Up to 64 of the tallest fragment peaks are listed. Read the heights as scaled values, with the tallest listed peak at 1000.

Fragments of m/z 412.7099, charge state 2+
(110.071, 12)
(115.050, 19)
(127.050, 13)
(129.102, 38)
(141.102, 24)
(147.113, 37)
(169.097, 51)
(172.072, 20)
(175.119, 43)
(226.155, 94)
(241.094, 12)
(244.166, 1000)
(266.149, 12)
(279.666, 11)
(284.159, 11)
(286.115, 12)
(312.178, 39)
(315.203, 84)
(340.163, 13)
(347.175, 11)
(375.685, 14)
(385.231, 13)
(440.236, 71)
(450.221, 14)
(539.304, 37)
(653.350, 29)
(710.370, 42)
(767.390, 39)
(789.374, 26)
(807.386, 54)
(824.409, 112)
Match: GGGNVQHR (prob. 99%)
Chemical formula: C32H53N15O11
Mass error: +0.4 ppm
Bond coverage: 7 of 7
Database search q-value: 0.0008
Source protein: RNA-binding protein EWS (EWSR1, Q01844)
Species: Homo sapiens
Neutral mass: 823.405 Da
Assignments: 110.071 = Imm-H, 115.050 = b2, 172.072 = b3, 175.119 = y1, 286.115 = b4, 312.178 = y2, 347.175 = y6-NH3 2+, 375.685 = y7-NH3 2+, 440.236 = y3, 539.304 = y4, 653.350 = y5, 710.370 = y6, 767.390 = y7, 824.409 = parent

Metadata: Organism(s): Homo sapiens. 293T cells expressing HA- or Flag-tagged ZMYND8, ubiquitin and SPOP; anti-HA/anti-Flag agarose pull-down, SDS elution, trypsin digestion; EASY-nLC 1200 reversed-phase nanoLC, Orbitrap Exploris 480, HCD MS/MS, data-dependent acquisition. Sample conditions: strain: HEK293T; material: cell lysate immunoprecipitate; genotype: overexpression of tagged ZMYND8, ubiquitin and SPOP. Digest: trypsin. Fragment peaks have been charge-reduced to 1+ wherever their charge could be determined.